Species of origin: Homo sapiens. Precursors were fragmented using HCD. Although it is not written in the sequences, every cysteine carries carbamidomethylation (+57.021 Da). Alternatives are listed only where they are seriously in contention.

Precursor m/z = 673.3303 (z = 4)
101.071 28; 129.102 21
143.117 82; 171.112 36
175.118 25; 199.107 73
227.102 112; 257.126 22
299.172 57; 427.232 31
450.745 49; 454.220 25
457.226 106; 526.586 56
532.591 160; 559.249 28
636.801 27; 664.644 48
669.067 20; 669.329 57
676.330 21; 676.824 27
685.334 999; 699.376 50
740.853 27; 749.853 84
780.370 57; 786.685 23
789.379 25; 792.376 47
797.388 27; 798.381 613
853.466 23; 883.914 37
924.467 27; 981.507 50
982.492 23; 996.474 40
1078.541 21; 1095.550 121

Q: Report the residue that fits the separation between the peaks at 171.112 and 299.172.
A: For a gap of 128.060, the match is glutamine (Q), with residue mass 128.059.

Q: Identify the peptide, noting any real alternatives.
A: GLQQGKSPGAGNPEPEQDCAARAPVR
Confidence: 0.99
Not ruled out: nothing close

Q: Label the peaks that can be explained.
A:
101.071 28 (imm(Q)); 129.102 21 (?)
143.117 82 (a2); 171.112 36 (b2)
175.118 25 (y1); 199.107 73 (internal PE-CO)
227.102 112 (internal PE); 257.126 22 (internal QQ)
299.172 57 (b3); 427.232 31 (b4)
450.745 49 (y8++); 454.220 25 (?)
457.226 106 (y12+++); 526.586 56 (?)
532.591 160 (y14+++); 559.249 28 (?)
636.801 27 (y11++); 664.644 48 (y19+++)
669.067 20 (parent-NH3++++); 669.329 57 (?)
676.330 21 (y12-H2O++); 676.824 27 (y12-NH3++)
685.334 999 (y12++); 699.376 50 (b7)
740.853 27 (y13-H2O++); 749.853 84 (y13++)
780.370 57 (?); 786.685 23 (?)
789.379 25 (y14-H2O++); 792.376 47 (?)
797.388 27 (?); 798.381 613 (y14++)
853.466 23 (?); 883.914 37 (y16++)
924.467 27 (?); 981.507 50 (b11)
982.492 23 (?); 996.474 40 (y19++)
1078.541 21 (b12-NH3); 1095.550 121 (b12)

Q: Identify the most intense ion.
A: m/z 685.334, ion y12++, the last 12 residues (PEQDCAARAPVR), charge 2+.

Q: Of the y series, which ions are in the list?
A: y1, y8, y11, y12, y13, y14, y16 and y19.

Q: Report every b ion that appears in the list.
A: b2, b3, b4, b7, b11 and b12.

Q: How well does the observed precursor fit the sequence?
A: The m/z should be 673.3320 in theory, so the error is -2.6 ppm.